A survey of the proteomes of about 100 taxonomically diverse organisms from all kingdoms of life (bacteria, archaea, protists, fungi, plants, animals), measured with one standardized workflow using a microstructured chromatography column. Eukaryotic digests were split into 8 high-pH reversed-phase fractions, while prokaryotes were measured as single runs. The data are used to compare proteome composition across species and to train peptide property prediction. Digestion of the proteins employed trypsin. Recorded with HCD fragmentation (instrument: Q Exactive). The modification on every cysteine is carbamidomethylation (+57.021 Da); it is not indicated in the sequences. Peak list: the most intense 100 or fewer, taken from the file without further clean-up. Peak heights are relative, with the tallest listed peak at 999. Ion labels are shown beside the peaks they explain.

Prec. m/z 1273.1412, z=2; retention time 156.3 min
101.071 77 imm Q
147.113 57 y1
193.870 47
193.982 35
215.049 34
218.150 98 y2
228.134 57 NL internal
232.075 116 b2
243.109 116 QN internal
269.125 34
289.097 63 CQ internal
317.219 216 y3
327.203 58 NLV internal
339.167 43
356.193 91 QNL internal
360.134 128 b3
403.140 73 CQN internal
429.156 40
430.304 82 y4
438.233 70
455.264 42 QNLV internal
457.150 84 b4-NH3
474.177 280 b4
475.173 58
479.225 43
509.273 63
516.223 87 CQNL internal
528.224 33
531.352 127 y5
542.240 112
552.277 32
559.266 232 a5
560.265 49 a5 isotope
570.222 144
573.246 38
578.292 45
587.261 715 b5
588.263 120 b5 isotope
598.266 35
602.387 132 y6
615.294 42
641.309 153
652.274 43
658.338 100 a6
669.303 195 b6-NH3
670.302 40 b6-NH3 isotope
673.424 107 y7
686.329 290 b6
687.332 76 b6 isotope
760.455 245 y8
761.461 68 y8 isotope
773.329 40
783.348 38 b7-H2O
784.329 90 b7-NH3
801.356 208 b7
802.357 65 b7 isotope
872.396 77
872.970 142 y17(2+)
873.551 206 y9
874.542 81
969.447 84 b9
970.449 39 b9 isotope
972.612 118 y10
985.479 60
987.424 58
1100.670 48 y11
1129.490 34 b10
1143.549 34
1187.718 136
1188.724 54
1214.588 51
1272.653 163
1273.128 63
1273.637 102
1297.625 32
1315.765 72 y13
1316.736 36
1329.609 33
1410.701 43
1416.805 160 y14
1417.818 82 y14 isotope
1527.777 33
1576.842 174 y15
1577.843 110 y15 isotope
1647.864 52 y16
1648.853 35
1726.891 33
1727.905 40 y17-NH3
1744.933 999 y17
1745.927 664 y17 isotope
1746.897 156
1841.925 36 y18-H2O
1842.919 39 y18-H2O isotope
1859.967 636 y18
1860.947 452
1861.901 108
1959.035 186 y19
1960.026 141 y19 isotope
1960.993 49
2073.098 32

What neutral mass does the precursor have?
2544.268 Da = 2 × (m/z − 1.00728).

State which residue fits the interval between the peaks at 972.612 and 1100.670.
Observed 128.058, residue mass 128.059, matched to glutamine (Q).

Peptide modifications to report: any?
None to report.

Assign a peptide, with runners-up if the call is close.
#1 ACQNLVDPACTQSQVLSAATIVAK	99%

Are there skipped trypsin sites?
It has none.

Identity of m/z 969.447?
The ion b9 accounts for m/z 969.447: the first 9 residues (ACQNLVDPA), charge 1+.

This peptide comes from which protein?
Talin-1 (TLN1, P54939, Gallus gallus), residues 1476 to 1499 (not unique: other genes encoding it, 1).

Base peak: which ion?
m/z 1744.933 is due to y17, that is, the last 17 residues (PACTQSQVLSAATIVAK), charge 1+.